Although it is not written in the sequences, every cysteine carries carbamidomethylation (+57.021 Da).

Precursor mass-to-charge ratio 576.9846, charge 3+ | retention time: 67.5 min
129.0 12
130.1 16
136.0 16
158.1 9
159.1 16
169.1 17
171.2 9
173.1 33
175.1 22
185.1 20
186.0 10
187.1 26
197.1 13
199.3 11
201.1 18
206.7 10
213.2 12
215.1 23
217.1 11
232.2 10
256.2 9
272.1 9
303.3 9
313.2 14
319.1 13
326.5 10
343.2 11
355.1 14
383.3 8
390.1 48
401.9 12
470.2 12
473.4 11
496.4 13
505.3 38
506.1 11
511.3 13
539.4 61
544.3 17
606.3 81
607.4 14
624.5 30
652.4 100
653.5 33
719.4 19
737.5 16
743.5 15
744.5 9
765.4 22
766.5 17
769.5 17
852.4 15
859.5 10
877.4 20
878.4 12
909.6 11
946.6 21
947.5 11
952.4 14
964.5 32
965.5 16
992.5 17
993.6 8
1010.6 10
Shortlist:
- RWPVIISGTITDASGR: 0.99
PTMs: none
Elemental formula: C76H125N23O23
Intensity explained: 59%
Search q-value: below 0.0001
Protein: Methionine synthase (metH, A0QZX6)
Residues the ladder does not order: R1-W2, P3-I5
What each peak is:
129.0 12 a1
130.1 16 ?
136.0 16 ?
158.1 9 y1-NH3
159.1 16 Imm-W
169.1 17 ?
171.2 9 ?
173.1 33 ?
175.1 22 y1
185.1 20 ?
186.0 10 ?
187.1 26 ?
197.1 13 ?
199.3 11 ?
201.1 18 ?
206.7 10 ?
213.2 12 ?
215.1 23 y2-NH3
217.1 11 ?
232.2 10 y2
256.2 9 ?
272.1 9 ?
303.3 9 ?
313.2 14 ?
319.1 13 y3
326.5 10 ?
343.2 11 b2
355.1 14 ?
383.3 8 b6++
390.1 48 y4
401.9 12 ?
470.2 12 ?
473.4 11 ?
496.4 13 ?
505.3 38 y5
506.1 11 y5 13C
511.3 13 a4
539.4 61 y11++
544.3 17 ?
606.3 81 y6
607.4 14 y6 13C
624.5 30 ?
652.4 100 b5
653.5 33 b5 13C
719.4 19 y7
737.5 16 a6
743.5 15 ?
744.5 9 ?
765.4 22 b6
766.5 17 ?
769.5 17 ?
852.4 15 b7
859.5 10 ?
877.4 20 y9
878.4 12 y9 13C
909.6 11 b8
946.6 21 ?
947.5 11 ?
952.4 14 ?
964.5 32 y10
965.5 16 y10 13C
992.5 17 b9-H2O
993.6 8 b9-H2O 13C
1010.6 10 b9

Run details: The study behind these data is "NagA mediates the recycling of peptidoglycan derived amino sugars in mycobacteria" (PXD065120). Sampled organism(s): Mycolicibacterium smegmatis. Conditions of this sample: material: whole cells; medium: Middlebrook 7H9; time: mid-exponential phase (OD600 0.8); genotype: wild type. Proteolysis: trypsin. Data acquired on Orbitrap Fusion. MS2 resolution: low (0.5 m/z tolerance).